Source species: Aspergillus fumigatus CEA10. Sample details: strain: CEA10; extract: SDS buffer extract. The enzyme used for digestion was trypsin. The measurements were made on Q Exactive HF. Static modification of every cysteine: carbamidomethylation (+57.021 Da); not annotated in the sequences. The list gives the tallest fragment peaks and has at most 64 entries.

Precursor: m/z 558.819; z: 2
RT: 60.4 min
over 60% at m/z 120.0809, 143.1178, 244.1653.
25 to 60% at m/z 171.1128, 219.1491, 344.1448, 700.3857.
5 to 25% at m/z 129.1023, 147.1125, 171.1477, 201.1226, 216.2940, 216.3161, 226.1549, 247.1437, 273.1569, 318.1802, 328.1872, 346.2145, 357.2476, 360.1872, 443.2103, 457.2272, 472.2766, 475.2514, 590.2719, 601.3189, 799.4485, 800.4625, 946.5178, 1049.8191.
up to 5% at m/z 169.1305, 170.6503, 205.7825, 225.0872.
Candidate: AVFVVEDLPK (99%)
PTMs: none | Molecular formula: C53H85N11O15 | Bonds covered: 8 of 9 | Source protein: Acetyl-coenzyme A synthetase (KXV57_006713, A0A9P8NRX9) | Protein positions: 614-623 | Species: Aspergillus fumigatus | Residues the ladder does not order: A1-V2
Peak labels:
- 147.1125: y1+
- 244.1653: y2+
- 357.2476: y3+
- 472.2766: y4+
- 601.3189: y5+
- 700.3857: y6+
- 799.4485: y7+
- 946.5178: y8+
- 171.1128: b2+
- 318.1802: b3+
- 129.1023: y1-H2O+
- 226.1549: y2-H2O+
- 143.1178: a2+
- 219.1491: VF-CO internal
- 247.1437: VF internal
- 328.1872: VVE internal
- 344.1448: VED internal
- 346.2145: VFV internal
- 443.2103: VVED internal
- 457.2272: VEDL internal
- 475.2514: FVVE internal
- 120.0809: immonium F